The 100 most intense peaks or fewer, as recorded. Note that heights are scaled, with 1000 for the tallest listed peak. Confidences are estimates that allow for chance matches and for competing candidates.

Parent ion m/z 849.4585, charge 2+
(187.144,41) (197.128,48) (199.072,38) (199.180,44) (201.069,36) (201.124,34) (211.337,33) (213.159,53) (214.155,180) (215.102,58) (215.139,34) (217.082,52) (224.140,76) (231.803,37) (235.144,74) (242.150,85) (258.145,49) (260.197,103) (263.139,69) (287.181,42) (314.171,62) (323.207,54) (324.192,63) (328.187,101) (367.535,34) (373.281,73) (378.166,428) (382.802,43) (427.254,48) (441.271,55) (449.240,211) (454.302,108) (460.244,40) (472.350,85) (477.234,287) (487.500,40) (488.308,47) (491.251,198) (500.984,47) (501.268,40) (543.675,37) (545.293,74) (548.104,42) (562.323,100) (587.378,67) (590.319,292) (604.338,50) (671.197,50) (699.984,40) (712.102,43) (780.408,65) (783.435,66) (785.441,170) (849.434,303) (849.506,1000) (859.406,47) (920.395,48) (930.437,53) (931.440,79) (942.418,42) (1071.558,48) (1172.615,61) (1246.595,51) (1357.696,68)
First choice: LVDYLSDKYDIVVR [high]
Modified residues: none
Elemental formula: C78H124N18O24
Error: -0.7 ppm
Explained intensity: 7%
Residues whose order the peaks leave open: L1-V2, S6-R14
Peak labels: b2 (213.16); b3 (328.19); b4 (491.25); b5 (604.34)

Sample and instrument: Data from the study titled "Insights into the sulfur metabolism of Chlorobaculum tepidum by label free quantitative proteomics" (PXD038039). The sample comes from Chlorobaculum tepidum TLS. Sample conditions: material: whole cell lysate; time: 40 hours post incubation. Proteolytic enzyme: trypsin. MS/MS fragmentation: HCD.